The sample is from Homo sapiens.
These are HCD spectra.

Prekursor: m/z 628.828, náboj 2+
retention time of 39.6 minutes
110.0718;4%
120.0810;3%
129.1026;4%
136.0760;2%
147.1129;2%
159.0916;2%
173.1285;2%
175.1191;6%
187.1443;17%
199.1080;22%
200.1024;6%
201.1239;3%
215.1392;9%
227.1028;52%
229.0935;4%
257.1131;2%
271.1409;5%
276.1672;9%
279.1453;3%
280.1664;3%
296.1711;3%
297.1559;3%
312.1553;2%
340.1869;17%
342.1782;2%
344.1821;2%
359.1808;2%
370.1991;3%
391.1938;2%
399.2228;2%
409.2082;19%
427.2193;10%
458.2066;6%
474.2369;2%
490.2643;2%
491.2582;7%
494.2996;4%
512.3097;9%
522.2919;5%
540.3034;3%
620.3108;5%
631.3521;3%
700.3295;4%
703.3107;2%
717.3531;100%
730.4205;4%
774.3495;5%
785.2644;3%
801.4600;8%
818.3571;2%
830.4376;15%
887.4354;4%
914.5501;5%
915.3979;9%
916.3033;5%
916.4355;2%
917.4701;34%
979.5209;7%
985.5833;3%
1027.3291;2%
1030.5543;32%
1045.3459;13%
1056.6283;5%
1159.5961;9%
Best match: PELSLPETQSR, confident, 99%
Modifications: none; Monoisotopic mass: 1255.6408 Da; Share of listed intensity explained: 65%; Bond coverage: 7 of 10; Organism: Homo sapiens; Neutral mass: 1255.641 Da
Fragment assignments: 717.3531: y(6), 227.1028: b(2), 917.4701: y(8), 1030.5543: y(9), 199.1080: a(2), 409.2082: b(4)-H2O, 340.1869: b(3), 830.4376: y(7), 427.2193: b(4), 1159.5961: y(10), 512.3097: a(5), 491.2582: y(4), 175.1191: y(1), 522.2919: b(5)-H2O, 700.3295: y(6)-NH3, 540.3034: b(5), 201.1239: internal-LS, 359.1808: y(6)++, 173.1285: internal-LS-CO, 399.2228: a(4)